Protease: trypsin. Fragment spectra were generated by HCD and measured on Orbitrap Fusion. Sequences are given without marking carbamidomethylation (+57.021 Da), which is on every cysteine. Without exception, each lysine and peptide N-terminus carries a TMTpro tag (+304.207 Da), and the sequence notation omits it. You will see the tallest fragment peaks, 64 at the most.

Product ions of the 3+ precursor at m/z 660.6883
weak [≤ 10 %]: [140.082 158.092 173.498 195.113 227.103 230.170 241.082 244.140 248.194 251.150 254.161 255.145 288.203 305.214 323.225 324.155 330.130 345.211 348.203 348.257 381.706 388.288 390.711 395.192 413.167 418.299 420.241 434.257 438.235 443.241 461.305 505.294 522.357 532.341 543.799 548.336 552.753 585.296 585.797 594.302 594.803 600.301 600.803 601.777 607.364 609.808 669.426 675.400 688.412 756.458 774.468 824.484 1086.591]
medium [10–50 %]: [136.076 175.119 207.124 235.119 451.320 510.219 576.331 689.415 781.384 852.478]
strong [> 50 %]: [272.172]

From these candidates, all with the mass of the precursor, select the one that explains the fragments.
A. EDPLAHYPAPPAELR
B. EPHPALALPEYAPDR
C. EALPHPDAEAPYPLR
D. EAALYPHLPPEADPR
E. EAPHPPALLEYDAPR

D (EAALYPHLPPEADPR). The matched b and y ions number 3 for A, 2 for B, 5 for C, 10 for D and 4 for E.

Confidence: high, 99%
Annotated peaks:
ion	m/z
y1	175.119
y2	272.172
y7	781.384
b1	434.257
b2	505.294
b3	576.331
b4	689.415
b5	852.478
b7	1086.591
b7++	543.799
y1-NH3	158.092
y2-H2O	254.161
y2-NH3	255.145
a3	548.336
a5	824.484
int. PP	195.113
int. PH-CO	207.124
int. PE	227.103
int. PH	235.119
int. HL	251.150
int. PPE	324.155
int. PHL	348.203
int. PPEA	395.192
int. PEAD	413.167
int. PPEAD	510.219
immonium Y	136.076
intact tag	305.214